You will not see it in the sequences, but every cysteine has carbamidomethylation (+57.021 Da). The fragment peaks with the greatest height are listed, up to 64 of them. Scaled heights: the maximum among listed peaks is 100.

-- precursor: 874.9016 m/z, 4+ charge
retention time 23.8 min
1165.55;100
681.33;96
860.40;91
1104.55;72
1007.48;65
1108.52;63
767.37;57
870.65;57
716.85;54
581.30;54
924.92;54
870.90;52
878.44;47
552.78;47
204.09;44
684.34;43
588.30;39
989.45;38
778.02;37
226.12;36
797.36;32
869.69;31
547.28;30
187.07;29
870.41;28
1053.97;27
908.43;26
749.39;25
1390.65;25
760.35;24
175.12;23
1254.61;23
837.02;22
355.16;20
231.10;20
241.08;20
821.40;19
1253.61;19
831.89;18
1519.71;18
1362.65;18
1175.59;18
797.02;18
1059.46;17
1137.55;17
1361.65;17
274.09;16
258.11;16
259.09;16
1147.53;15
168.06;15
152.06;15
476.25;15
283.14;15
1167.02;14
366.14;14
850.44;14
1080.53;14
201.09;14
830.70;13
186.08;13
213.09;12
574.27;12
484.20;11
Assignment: (-17.03)-QIAERPAEETGPQEEEGETAGEAPVSHHAATER
Probability: 99%
Other possibilities: none found
Error: -0.0 ppm | Explained intensity: 87% | Bond coverage: 22 of 32 | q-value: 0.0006 | Observed mass: 3495.577 Da | Residues whose order the peaks leave open: Q1-R5, P6-A7, P12-Q13, G21-E22, P24-V25, A30-E32
Annotated peaks: 175.12 [y1], 187.07 [int EG], 201.09 [int AE], 213.09 [int ET-18], 226.12 [int PQ], 231.10 [int ET], 241.08 [int EE-18], 258.11 [int QE], 259.09 [int EE], 283.14 [int GPQ], 355.16 [int PQE], 476.25 [y4], 484.20 [int PQEE], 547.28 [y5], 552.78 [y10^2+], 574.27 [b11-18^2+], 581.30 [b5], 588.30 [y11^2+], 681.33 [y13^2+], 684.34 [y6], 716.85 [y14^2+], 749.39 [b7], 760.35 [b14^2+], 767.37 [y15^2+], 778.02 [y22^3+], 797.02 [y23^3+], 797.36 [y23^3+ M+1], 821.40 [y7], 830.70 [y24^3+], 831.89 [y16^2+], 850.44 [a8], 860.40 [y17^2+], 870.65 [precursor-17^4+], 870.90 [precursor-17^4+ M+1], 878.44 [b8], 908.43 [y8], 924.92 [y18^2+], 989.45 [y19^2+], 1007.48 [b9], 1053.97 [y20^2+], 1059.46 [b20-18^2+], 1080.53 [a10], 1104.55 [y10], 1108.52 [b10], 1137.55 [a11], 1147.53 [b11-18], 1165.55 [b11], 1175.59 [y11], 1361.65 [y13], 1362.65 [a13], 1390.65 [b13], 1519.71 [b14]

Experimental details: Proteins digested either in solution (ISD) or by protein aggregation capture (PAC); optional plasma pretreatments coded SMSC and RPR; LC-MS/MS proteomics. Proteolysis: trypsin. The data were collected using HCD fragmentation.